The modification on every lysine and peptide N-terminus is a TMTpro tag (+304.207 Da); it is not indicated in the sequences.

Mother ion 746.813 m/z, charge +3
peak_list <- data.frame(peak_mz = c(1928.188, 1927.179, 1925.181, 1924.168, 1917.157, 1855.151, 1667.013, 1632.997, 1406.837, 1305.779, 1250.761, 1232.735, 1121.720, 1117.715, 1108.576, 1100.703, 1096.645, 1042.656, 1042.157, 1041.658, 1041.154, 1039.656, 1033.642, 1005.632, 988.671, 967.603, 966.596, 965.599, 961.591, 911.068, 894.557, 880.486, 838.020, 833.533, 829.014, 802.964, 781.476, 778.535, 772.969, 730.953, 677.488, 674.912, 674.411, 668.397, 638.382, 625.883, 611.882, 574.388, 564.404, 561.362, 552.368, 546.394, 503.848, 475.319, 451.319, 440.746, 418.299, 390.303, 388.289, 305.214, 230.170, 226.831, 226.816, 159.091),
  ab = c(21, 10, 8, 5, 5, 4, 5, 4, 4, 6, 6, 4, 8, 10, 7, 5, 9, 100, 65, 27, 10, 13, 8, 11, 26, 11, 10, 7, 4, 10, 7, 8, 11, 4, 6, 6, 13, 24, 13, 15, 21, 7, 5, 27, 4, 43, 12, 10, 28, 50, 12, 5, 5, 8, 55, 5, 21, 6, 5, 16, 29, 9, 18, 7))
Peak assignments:
305.21  whole tag
390.30  a1
418.30  b1
451.32  y1
475.32  b2
503.85  b4++
546.39  a3
561.36  b5++
564.40  y2
574.39  b3
625.88  b6++
674.41  b7++
674.91  b7++ isotope
677.49  y3
730.95  b8++
772.97  b9-NH3++
778.54  y4
781.48  b9++
829.01  b10-H2O++
838.02  b10++
894.56  b11++
911.07  y11++
988.67  y6
1117.72  y7
1121.72  b5
1232.74  y8
1250.76  b6
ID: LGVKDEPLTLLK
Assignment confidence: confident, 99%
Could also be: none
Modifications: only the fixed ones
Theoretical neutral mass: 2237.4180 Da
Share of listed intensity explained: 46%
Backbone bonds with an ion: 11 of 11
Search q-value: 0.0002
Order not fixed by the main ion series: none

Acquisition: Proteins were proteolysed with trypsin. Spectra from Orbitrap Fusion Lumos.